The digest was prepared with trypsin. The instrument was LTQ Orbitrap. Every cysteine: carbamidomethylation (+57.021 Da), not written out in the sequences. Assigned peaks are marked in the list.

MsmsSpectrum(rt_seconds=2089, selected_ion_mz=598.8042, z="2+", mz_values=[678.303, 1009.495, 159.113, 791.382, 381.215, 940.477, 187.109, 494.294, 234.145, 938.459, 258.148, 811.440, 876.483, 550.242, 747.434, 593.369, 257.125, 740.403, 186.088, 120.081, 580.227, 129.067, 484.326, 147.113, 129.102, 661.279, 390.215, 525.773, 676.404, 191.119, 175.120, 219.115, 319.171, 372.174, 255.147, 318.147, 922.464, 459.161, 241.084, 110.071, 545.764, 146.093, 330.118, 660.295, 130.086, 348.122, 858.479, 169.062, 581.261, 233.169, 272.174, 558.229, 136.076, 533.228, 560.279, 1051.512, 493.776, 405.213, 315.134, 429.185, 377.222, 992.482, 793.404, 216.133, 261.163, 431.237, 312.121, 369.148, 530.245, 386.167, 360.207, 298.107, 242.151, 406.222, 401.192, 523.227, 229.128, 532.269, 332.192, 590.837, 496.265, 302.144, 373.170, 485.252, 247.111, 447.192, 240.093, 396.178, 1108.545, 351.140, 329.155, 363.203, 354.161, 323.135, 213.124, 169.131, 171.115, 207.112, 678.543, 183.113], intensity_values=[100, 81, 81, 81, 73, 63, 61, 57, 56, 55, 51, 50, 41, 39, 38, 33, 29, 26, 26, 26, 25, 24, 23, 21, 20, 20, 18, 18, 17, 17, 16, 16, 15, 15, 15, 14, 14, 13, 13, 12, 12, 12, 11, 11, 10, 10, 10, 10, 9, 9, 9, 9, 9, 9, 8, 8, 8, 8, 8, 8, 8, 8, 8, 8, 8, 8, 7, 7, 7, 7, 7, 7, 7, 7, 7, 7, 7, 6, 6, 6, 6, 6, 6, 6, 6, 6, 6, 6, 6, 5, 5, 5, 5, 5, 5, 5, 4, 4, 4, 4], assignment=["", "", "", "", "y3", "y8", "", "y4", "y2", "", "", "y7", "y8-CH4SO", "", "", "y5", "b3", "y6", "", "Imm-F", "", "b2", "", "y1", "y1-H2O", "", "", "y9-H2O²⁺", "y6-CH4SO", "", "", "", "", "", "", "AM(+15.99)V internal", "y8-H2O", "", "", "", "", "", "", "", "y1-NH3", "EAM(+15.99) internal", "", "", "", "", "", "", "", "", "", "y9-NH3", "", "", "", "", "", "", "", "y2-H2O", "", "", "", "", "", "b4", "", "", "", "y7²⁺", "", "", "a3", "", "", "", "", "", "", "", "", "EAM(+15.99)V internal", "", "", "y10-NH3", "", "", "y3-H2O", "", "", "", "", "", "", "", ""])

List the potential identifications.
- AGQEAM(+15.99)VLFSK, probability 99%